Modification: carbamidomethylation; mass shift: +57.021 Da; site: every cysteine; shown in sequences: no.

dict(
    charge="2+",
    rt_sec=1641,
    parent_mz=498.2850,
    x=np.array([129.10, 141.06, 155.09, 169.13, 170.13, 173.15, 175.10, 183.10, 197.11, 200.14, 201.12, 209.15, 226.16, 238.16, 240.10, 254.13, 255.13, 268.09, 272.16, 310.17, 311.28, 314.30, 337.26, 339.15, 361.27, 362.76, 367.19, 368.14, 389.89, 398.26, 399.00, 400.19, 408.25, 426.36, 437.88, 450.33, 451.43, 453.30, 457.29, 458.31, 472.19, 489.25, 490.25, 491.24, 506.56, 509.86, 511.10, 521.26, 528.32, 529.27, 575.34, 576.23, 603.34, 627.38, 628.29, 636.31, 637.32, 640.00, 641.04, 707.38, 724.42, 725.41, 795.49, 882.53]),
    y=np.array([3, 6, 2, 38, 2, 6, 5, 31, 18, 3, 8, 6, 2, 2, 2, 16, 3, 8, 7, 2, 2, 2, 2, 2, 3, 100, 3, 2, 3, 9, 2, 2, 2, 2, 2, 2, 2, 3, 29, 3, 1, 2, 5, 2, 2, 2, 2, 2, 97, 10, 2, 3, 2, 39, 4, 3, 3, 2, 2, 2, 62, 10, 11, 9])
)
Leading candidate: LSAPVAGQPR (prob. 99%)
Modified residues: none
Molecular formula: C43H74N14O13
Calculated monoisotopic mass: 994.5560 Da
Cleavages seen: 8 of 9
Source protein: SGNH/GDSL hydrolase family protein (N4G62_10370, A0ABU5LRV0)
Order taken from the database: Q8-P9
Fragment assignments:
362.76	y(7)++
528.32	y(5)
724.42	y(7)
627.38	y(6)
183.10	b(2)-H2O
457.29	y(4)
254.13	b(3)-H2O or y(2)-H2O
795.49	y(8)
725.41	y(7) M+1
529.27	y(5) M+1
882.53	y(9)
398.26	y(8)++
201.12	b(2)
173.15	a(2)
175.10	y(1)
628.29	y(6) M+1
458.31	y(4) M+1
400.19	y(3)
521.26	b(6)-H2O

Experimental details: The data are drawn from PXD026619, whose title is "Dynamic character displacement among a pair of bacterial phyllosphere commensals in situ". The study's record names Rhizobium sp. Leaf68 and Sphingomonas sp. Leaf257. Cell pellets lysed in urea with sonication, reduced, alkylated, trypsin digested, C18 desalted; analysed by nanoUPLC on Orbitrap Fusion Tribrid, 3% ACN/0.1% FA resolubilization. Enzyme used for proteolysis: trypsin. Spectra were recorded on Orbitrap Fusion using HCD fragmentation. The fragment scans are low resolution (about ±0.5 m/z).